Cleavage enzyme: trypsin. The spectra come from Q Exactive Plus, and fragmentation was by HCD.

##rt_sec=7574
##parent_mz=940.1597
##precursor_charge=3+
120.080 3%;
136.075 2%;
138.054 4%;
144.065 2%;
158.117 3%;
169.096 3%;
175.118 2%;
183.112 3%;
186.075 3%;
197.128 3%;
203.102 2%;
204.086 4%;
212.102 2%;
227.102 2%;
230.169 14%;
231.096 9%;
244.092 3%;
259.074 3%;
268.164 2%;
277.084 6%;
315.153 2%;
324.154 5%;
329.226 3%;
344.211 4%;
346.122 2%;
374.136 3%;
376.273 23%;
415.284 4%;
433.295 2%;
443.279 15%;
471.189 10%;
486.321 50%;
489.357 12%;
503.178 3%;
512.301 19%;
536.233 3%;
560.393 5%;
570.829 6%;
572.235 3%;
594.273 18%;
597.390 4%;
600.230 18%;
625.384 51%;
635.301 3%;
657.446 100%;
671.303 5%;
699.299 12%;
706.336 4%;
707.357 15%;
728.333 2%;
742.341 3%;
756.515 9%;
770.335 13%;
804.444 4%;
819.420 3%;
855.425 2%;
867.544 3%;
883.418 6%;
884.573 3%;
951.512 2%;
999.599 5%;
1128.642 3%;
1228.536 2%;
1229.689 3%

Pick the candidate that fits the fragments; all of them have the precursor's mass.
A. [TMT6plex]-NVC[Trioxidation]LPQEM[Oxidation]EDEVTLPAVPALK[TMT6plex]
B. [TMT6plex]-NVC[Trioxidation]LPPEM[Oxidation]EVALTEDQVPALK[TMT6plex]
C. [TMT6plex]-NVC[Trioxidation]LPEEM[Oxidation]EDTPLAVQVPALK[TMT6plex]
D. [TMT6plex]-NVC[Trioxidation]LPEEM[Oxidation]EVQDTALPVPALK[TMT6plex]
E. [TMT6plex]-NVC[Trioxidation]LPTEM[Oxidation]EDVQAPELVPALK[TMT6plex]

B, i.e. [TMT6plex]-NVC[Trioxidation]LPPEM[Oxidation]EVALTEDQVPALK[TMT6plex].

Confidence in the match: very likely, 90%
Assigned peaks: 169.10 (PA internal), 197.13 (VP internal), 203.10 (TE-CO internal), 227.10 (PE internal), 230.17 (cleaved tag), 231.10 (TE internal), 244.09 (DQ internal), 259.07 (EM[Oxidation]-H2O internal), 268.16 (VPA internal), 277.08 (EM[Oxidation] internal), 324.15 (PPE internal), 329.23 (y(4)(2+)), 344.21 (b(1)), 346.12 (TED internal), 374.14 (PEM[Oxidation] internal), 376.27 (y(1)), 415.28 (a(2)), 443.28 (b(2)), 471.19 (PPEM[Oxidation] internal), 489.36 (y(2)), 503.18 (PEM[Oxidation]E internal), 560.39 (y(3)), 594.27 (b(3)), 600.23 (PPEM[Oxidation]E internal), 657.45 (y(4)), 699.30 (PPEM[Oxidation]EV internal), 707.36 (b(4)), 756.52 (y(5)), 867.54 (y(6)-NH3), 884.57 (y(6)), 999.60 (y(7)), 1128.64 (y(8)), 1229.69 (y(9))